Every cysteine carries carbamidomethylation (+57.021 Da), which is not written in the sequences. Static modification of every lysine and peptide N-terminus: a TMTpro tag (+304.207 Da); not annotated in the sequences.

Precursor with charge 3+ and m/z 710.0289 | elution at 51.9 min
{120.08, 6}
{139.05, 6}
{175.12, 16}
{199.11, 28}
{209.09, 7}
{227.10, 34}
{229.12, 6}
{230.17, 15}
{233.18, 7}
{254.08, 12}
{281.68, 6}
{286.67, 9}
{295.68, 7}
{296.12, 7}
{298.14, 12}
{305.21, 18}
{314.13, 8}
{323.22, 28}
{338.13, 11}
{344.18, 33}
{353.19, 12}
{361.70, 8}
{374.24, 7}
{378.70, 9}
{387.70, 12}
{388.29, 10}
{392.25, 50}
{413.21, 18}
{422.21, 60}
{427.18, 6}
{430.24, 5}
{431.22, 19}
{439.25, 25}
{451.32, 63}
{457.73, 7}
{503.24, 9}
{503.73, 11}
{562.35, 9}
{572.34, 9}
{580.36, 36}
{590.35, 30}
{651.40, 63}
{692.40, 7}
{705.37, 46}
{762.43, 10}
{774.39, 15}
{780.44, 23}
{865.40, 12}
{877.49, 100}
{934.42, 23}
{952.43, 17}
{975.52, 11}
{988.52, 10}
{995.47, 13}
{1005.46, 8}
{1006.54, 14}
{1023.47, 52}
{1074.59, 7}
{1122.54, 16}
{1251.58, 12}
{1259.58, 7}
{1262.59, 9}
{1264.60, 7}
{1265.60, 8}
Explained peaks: 451.32 -> y1 +K, 580.36 -> y2 +E, 651.40 -> y3 +A, 780.44 -> y4 +E, 877.49 -> y5 +P, 439.25 -> y5++, 1006.54 -> y6 +E, 392.25 -> b1 +S, 590.35 -> b3 +PT, 705.37 -> b4 +D, 865.40 -> b5 +C, 952.43 -> b6 +S, 1023.47 -> b7 +A, 1122.54 -> b8 +V, 1251.58 -> b9 +E, 281.68 -> y2-H2O++, 762.43 -> y4-H2O, 430.24 -> y5-H2O++, 988.52 -> y6-H2O, 572.34 -> b3-H2O, 934.42 -> b6-H2O, 1005.46 -> b7-H2O, 562.35 -> a3, 995.47 -> a7, 199.11 -> internal PT, 209.09 -> internal EP-H2O, 227.10 -> internal EP, 229.12 -> internal VE, 296.12 -> internal PTD-H2O, 298.14 -> internal PEA, 314.13 -> internal PTD, 427.18 -> internal EPEA, 305.21 -> whole tag
Putative peptide: SPTDCSAVEPEAEK
Est. probability: 0.99
Formula: C77[13C]14H148N18[15N]4O33S; Calculated mass: 2127.0651 Da; Error: -0.1 ppm; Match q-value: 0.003; Organism: Homo sapiens; Measured neutral mass: 2127.065 Da; Stretches of unproven order: P2-T3

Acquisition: Species sampled: Homo sapiens. The sample was digested using trypsin. Recorded with HCD fragmentation (instrument: Orbitrap Exploris 480).